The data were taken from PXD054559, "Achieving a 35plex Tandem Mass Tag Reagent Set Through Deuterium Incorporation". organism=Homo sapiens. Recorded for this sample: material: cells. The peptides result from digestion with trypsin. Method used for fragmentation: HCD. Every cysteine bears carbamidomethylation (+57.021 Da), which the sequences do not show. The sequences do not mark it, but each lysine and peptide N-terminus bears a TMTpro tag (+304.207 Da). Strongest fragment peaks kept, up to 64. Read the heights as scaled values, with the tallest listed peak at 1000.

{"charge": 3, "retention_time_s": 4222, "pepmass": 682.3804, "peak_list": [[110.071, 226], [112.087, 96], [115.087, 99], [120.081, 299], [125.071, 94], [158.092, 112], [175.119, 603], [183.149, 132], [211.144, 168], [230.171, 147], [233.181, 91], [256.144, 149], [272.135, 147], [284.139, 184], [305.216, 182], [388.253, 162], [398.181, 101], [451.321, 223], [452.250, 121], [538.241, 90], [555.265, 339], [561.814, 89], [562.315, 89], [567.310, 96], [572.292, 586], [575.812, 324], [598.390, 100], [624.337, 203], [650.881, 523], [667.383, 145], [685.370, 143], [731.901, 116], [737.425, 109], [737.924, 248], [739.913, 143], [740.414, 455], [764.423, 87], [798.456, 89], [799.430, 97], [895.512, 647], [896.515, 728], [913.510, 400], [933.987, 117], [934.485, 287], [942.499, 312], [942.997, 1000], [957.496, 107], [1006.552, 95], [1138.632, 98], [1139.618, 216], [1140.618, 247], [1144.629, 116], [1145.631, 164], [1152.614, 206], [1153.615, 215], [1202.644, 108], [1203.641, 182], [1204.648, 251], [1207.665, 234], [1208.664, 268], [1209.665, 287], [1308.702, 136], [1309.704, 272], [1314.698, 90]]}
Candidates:
  FDR[+14.0157]GVGAEPLLPWNR	90%
Modifications: methylation on R3
Formula: C88[13C]7H146N24[15N]2O24
Matched intensity: 39%
Taxon: Homo sapiens
Order taken from the database: F1-D2, G4-V5, G6-E8, P12-N14
Peak labels: imm(R-17) at 112.087, imm(F) at 120.081, y1-17 at 158.092, y1 at 175.119, y2-17 at 272.135, tag ion at 305.216, int(PWN) at 398.181, y4-17 at 555.265, b2 at 567.310, y4 at 572.292, b8^2+ at 575.812, b9^2+ at 624.337, y5 at 685.370, b3 at 737.425, y13^2+ at 739.913, y6 at 798.456, y7 at 895.512, y7 M+1 at 896.515, y8-18 at 1006.552, y10 at 1152.614, y10 M+1 at 1153.615, y12 at 1308.702